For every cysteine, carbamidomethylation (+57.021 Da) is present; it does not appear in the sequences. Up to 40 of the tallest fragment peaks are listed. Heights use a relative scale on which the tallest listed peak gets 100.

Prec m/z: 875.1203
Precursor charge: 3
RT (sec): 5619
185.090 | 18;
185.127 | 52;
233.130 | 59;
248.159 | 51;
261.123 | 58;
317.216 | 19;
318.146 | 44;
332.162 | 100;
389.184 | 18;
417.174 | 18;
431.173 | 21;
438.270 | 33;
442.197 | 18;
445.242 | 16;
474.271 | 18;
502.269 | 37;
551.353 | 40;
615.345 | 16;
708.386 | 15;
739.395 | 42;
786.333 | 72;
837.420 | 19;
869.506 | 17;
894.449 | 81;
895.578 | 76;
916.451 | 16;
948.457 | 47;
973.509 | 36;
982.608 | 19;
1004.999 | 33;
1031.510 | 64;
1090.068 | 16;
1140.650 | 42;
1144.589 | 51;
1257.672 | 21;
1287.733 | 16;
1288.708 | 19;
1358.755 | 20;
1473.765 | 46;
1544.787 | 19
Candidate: LAM(ox)LGILGM(ox)FASEIIHGEALFETK (99%)
Theoretical neutral mass: 2622.3437 Da | Precursor error: -1.8 ppm | Backbone bonds with an ion: 15 of 23 | From protein: Protein fucoxanthin chlorophyll a/c protein (Lhcf17, B7GC99) | Location: 180-203 | Taxon: Phaeodactylum tricornutum | Neutral mass: 2622.339 Da
Peak assignments:
185.127 → b2+
233.130 → internal M(ox)L-CO
248.159 → y2+
261.123 → internal M(ox)L
318.146 → internal M(ox)LG
332.162 → b3+
389.184 → internal AM(ox)LG
438.270 → b5-CH4SO+
445.242 → b4+
474.271 → a5+
502.269 → b5+
551.353 → b6-CH4SO+
615.345 → b6+
708.386 → y6+
837.420 → y7+
894.449 → y8+
948.457 → y17++
1004.999 → y18++
1031.510 → y9+
1144.589 → y10+
1257.672 → y11+
1473.765 → y13+
1544.787 → y14+

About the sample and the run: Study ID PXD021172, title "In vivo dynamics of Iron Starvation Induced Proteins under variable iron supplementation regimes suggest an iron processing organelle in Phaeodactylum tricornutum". Derived from Phaeodactylum tricornutum. Sample details: material: cells. Enzyme: trypsin. Measured on Q Exactive Plus.